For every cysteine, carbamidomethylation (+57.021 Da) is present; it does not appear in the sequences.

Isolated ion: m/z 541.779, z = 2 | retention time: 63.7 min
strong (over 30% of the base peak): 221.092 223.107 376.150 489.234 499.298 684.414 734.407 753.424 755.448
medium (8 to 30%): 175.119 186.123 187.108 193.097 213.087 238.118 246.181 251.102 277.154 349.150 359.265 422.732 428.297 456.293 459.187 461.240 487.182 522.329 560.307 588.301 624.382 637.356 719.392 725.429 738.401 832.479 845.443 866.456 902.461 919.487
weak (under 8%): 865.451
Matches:
- YGQPDYLVK: 0.99
Molecular formula: C51H75N11O15
Bond coverage: 7 of 8
Taxon: Ruegeria pomeroyi
Order not fixed by the main ion series: V8-K9
Matched peaks:
193.097,a2
221.092,b2
246.181,y2
349.150,b3
359.265,y3
376.150,int. PDY
422.732,y7-H2O^2+
489.234,int. PDYL
522.329,y4
588.301,int. PDYLV
637.356,y5
734.407,y6
845.443,y7-NH3
902.461,y8-NH3
919.487,y8

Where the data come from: Species listed for the study: Alteromonas macleodii and Ruegeria pomeroyi DSS-3. Peptides were produced with trypsin as the protease. Instrument: Orbitrap Fusion.